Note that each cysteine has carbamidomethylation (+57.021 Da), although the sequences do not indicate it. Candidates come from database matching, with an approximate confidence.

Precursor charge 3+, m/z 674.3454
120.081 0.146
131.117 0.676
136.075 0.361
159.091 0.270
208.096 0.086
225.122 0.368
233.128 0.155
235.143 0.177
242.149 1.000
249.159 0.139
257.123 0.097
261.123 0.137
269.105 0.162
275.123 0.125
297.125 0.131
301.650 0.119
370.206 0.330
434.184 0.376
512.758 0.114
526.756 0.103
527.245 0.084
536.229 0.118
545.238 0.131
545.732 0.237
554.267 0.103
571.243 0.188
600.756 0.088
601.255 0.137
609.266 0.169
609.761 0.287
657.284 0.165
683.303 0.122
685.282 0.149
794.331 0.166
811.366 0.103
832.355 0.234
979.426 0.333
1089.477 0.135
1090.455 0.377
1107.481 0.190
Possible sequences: {"VYPYLSMQHLQSADQIK": "possible"}
Neutral mass: 2020.014 Da
Peak annotations: 235.143 -> a2, 136.075 -> immonium Y

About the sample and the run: Proteolysis: trypsin. The measurements used Q Exactive HF as the mass spectrometer and HCD for fragmentation.